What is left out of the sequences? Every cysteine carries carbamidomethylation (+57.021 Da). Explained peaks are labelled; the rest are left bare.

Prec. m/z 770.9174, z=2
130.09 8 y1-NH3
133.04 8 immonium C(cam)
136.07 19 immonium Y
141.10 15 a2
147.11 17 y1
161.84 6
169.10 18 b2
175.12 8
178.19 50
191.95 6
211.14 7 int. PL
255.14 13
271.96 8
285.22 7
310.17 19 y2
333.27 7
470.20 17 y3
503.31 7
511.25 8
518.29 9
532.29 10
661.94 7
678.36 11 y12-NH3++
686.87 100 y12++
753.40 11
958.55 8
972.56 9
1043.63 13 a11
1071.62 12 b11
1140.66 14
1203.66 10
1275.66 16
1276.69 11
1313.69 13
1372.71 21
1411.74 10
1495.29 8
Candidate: PAPPLRPSAALCYK (0.90)
Mods: only the fixed ones
Formula: C70H113N19O18S
Precursor mass error: -1.9 ppm
Matched intensity: 49%
Bond coverage: 4 of 13
Protein: Rho guanine nucleotide exchange factor 7 (ARHGEF7, Q14155)
Protein positions: 657-670
Protein's organism: Homo sapiens
Neutral mass: 1539.820 Da

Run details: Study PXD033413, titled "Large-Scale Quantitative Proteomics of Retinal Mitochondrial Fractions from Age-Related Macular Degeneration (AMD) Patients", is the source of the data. Derived from Homo sapiens. Sample details: material: retinal pigment epithelium, organelle-enriched fraction; clinical group: no AMD (Minnesota Grading System stage 1). The digestion used trypsin. Data acquired on Orbitrap Fusion Lumos.